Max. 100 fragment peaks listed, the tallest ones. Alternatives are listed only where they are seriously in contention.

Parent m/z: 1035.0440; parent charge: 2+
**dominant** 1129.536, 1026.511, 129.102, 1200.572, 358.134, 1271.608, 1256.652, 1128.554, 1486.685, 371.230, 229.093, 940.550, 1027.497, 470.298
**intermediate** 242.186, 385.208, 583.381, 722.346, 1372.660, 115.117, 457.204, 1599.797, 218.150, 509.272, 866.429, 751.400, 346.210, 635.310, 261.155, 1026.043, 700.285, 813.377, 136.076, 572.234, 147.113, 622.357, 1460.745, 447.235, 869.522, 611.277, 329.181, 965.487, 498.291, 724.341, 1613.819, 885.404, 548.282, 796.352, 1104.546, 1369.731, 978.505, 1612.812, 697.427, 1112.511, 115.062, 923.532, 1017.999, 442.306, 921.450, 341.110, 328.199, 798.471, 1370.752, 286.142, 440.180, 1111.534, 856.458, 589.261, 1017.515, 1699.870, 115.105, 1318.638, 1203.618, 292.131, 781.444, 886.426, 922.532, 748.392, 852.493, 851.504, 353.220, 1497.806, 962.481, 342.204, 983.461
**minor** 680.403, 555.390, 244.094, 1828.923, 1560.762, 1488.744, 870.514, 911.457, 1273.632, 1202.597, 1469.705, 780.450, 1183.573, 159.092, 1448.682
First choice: LKEVLNTAAPFYSSTWNK [99%]
PTMs: none
Formula: C96H145N23O28
Theoretical neutral mass: 2068.0629 Da
Intensity explained: 53%
Backbone bonds with an ion: 16 of 17
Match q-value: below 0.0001
Protein match: DUF4835 domain-containing protein (Celly_3290, F0RF90)
Location: 276-293
Species: Cellulophaga lytica
Observed mass: 2068.073 Da
Order taken from the database: P10-F11
Assigned peaks:
- y1-H2O, 129.102
- imm Y, 136.076
- y1, 147.113
- imm W, 159.092
- b2, 242.186
- y2, 261.155
- int LNT, 329.181
- int EVL, 342.204
- b3-H2O, 353.220
- b3, 371.230
- a4, 442.306
- y3, 447.235
- b4, 470.298
- y4, 548.282
- a5, 555.390
- b5, 583.381
- y5, 635.310
- b6-NH3, 680.403
- b6, 697.427
- y6, 722.346
- b7-H2O, 780.450
- b7-NH3, 781.444
- b7, 798.471
- b8-H2O, 851.504
- b8-NH3, 852.493
- b8, 869.522
- y7, 885.404
- b9-H2O, 922.532
- b9-NH3, 923.532
- b9, 940.550
- y17++, 978.505
- p-H2O++, 1026.043
- p-NH3++, 1026.511
- y9-H2O, 1111.534
- y9-NH3, 1112.511
- y9, 1129.536
- y10, 1200.572
- y11, 1271.608
- y12, 1372.660
- y13, 1486.685
- y14, 1599.797

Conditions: Species listed for the study: Cellulophaga lytica and Pseudosulfitobacter pseudonitzschiae. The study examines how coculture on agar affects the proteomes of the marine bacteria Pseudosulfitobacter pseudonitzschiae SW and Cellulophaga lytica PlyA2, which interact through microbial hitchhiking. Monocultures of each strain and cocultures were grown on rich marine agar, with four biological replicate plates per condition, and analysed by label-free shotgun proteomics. Sample details: material: cells from agar colonies; medium: RMAR agar (1.2% agar). The proteins had been digested by trypsin. Instrument: Orbitrap Exploris 480, HCD.